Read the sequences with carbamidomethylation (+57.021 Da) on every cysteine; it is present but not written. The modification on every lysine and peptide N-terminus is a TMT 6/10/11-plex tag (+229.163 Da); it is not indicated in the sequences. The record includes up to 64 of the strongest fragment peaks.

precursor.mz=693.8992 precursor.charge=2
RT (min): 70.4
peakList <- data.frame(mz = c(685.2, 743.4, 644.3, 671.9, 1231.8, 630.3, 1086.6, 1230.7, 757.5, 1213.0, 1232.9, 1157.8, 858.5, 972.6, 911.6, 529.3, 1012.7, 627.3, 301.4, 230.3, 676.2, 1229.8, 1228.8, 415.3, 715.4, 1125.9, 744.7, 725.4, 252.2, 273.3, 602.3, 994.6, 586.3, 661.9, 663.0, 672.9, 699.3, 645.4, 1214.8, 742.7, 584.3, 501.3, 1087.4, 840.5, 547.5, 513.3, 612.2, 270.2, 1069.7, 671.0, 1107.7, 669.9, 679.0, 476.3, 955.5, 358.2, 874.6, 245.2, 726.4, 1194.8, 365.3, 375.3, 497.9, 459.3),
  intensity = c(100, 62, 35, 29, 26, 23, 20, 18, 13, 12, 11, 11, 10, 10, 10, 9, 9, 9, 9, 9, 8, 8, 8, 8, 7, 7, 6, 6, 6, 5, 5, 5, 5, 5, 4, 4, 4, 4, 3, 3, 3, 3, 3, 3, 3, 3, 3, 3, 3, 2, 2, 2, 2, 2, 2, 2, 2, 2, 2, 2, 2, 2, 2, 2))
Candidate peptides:
1. ANNTLPATLSR | secure, 99%
Mods: only the fixed ones | Elemental formula: C56[13C]4H104N17[15N]O19 | Theoretical neutral mass: 1385.7830 Da | Intensity explained: 64% | Bond coverage: 9 of 10 | Organism: Paratrimastix pyriformis | Neutral mass: 1385.784 Da | Residues the ladder does not order: S10-R11
Explained peaks: prec-H2O++ (685.2), b5 (743.4), y6 (644.3), b4 (630.3), y10 (1086.6), y7 (757.5), y8 (858.5), y9 (972.6), b7 (911.6), b3 (529.3), b8 (1012.7), y6-NH3 (627.3), b1 (301.4), b2 (415.3), b9 (1125.9), b5-H2O (725.4), a1 (273.3), a4 (602.3), b8-H2O (994.6), y6 isotope (645.4), a3 (501.3), y5 (547.5), b4-H2O (612.2), y10-NH3 (1069.7), b9-H2O (1107.7), y4 (476.3), y9-NH3 (955.5), y3-NH3 (358.2), y2-NH3 (245.2), b10-H2O (1194.8), y3 (375.3), y4-NH3 (459.3)

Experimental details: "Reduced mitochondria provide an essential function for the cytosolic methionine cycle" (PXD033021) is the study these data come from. The sample was prepared from Paratrimastix pyriformis. Recorded for this sample: material: cells; tmt channels: differential centrifugation subcellular fractions (LOPIT). Digested with trypsin. The instrument in this experiment was Orbitrap Fusion; ions were fragmented by CID. Fragment tolerance: 0.5 m/z.